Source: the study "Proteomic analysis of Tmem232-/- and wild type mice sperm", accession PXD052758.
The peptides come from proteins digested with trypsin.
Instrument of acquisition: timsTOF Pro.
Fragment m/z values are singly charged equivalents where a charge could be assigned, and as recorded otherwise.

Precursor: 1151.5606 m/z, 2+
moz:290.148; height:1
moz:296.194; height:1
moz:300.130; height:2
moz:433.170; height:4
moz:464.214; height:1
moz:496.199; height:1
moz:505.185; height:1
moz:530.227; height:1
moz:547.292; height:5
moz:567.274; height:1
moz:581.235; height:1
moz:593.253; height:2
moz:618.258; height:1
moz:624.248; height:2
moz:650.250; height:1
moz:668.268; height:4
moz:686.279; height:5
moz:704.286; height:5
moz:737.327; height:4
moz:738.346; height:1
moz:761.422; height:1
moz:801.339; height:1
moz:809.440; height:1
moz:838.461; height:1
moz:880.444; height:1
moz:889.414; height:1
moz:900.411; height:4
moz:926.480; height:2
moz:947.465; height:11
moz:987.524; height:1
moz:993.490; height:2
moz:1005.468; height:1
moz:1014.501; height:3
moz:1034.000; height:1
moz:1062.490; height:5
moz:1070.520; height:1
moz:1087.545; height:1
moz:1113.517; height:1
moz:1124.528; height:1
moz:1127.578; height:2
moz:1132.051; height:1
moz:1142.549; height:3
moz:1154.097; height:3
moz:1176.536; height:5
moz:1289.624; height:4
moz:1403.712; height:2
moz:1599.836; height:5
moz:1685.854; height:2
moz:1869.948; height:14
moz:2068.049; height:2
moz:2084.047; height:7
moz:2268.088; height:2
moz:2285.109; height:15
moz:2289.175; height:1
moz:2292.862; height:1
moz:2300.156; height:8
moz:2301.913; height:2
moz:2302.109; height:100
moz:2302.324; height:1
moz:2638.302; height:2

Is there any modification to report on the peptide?
Yes - dioxidation on W1 and carbamidomethylation on C16.

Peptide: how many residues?
20 amino acid residues.

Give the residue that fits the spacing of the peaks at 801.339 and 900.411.
The gap amounts to 99.072; the matching residue is valine (V) at residue mass 99.068.

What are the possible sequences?
W[Dioxidation]VDPSSPVLLNDPILC[Carbamidomethyl]DMAK (0.90)

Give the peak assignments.
290.148 -> a2 | 300.130 -> b2-H2O | 433.170 -> b3 | 464.214 -> y4 | 530.227 -> b4 | 624.248 -> y5 | 686.279 -> b6-H2O | 704.286 -> b6 | 737.327 -> y6 | 801.339 -> b7 | 900.411 -> b8 | 926.480 -> y17-H2O^2 | 947.465 -> y8 | 1034.000 -> y19-NH3^2 | 1062.490 -> y9 | 1142.549 -> precursor-H2O^2 | 1176.536 -> y10 | 1289.624 -> y11 | 1685.854 -> y15 | 1869.948 -> y17 | 2084.047 -> y19 | 2302.109 -> precursor

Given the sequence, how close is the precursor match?
The expected m/z is 1151.5583, making the error +2.0 ppm.